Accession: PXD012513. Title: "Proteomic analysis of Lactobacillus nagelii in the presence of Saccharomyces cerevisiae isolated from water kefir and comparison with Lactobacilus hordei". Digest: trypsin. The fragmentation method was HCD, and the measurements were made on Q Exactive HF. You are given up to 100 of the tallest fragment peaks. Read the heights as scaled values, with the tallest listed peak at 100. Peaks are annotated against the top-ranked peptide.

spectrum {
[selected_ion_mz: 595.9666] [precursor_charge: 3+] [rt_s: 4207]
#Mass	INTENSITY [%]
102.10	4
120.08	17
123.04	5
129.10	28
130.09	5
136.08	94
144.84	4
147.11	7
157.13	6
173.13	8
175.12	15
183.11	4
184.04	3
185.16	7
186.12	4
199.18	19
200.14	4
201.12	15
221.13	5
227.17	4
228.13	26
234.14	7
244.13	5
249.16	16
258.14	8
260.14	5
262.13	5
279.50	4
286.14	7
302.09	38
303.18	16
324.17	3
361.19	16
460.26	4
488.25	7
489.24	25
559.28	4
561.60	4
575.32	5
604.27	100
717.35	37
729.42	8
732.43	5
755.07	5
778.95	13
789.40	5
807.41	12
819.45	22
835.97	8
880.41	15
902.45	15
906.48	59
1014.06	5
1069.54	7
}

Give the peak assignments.
175.12	y1 +R
303.18	y3 +GA
489.24	y5 +GE
604.27	y6 +N[Deamidated]
717.35	y7 +L
880.41	y8 +Y
201.12	b2 +VT
460.26	b4 +MK
807.41	b7 +YPS
906.48	b8 +V
1069.54	b9 +Y
183.11	b2-H2O
789.40	b7-H2O
173.13	a2
260.14	int. MK
286.14	int. LN[Deamidated]G
136.08	Imm-Y

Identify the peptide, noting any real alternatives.
VTMKYPSVYLN[Deamidated]GEGAR
Match confidence: 99%

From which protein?
Fe-S cluster assembly protein SufB (BSQ49_06965, A0A3Q8C9R6, Liquorilactobacillus hordei), residues 297 to 312.

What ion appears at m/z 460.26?
The m/z 460.26 peak is b4, meaning the first 4 residues (VTMK), charge 1+.

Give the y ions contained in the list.
y1, y3, y5, y6, y7 and y8.

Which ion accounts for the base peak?
The annotation at m/z 604.27 is y6, which stands for the last 6 residues (NGEGAR), charge 1+.